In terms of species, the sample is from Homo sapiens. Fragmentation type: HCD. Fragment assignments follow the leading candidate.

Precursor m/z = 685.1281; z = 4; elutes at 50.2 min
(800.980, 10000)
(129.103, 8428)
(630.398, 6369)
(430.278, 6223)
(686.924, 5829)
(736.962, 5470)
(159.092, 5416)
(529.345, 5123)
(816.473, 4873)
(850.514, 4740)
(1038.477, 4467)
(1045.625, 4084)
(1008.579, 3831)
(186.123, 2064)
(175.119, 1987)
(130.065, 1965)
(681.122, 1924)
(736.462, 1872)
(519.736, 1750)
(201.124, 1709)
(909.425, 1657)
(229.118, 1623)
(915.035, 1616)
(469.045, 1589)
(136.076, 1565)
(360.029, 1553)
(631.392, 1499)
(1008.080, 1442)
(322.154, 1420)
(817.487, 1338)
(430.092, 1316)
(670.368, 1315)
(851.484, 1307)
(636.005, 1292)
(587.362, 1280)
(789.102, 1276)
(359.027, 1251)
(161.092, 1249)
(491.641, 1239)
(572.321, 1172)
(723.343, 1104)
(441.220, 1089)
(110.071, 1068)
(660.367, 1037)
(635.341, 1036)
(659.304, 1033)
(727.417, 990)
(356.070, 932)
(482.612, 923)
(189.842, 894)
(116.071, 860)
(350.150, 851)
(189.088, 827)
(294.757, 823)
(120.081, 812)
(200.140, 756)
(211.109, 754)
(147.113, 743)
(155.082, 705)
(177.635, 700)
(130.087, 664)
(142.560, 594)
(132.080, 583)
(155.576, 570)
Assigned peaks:
imm(Y)	136.08
imm(W)	159.09
a2	161.09
y1	175.12
int(GK)	186.12
b2	189.09
int(AK)	200.14
int(TV)	201.12
int(EV-H2O)	211.11
int(EV)	229.12
int(WY-CO)	322.15
int(WY)	350.15
y4	430.28
b8²⁺	519.74
y5	529.35
y10²⁺	587.36
y6	630.40
y12²⁺	686.92
b6	723.34
y13²⁺	736.46
y14²⁺	800.98
y7	816.47
y15²⁺	850.51
b7	909.43
y16²⁺	915.04
y17²⁺	1008.08
b8	1038.48
y9	1045.63
Peptide call: TSGKWYWEVEVAKKTKWTVGVVR
Certainty: 99%
Molecular formula: C129H197N33O33; Precursor error: +3.0 ppm; Explained intensity: 61%; Taxon: Homo sapiens; Order not shown by the fragments: T1-S2, G3-Y6, A12-K13, T15-K16, G20-V22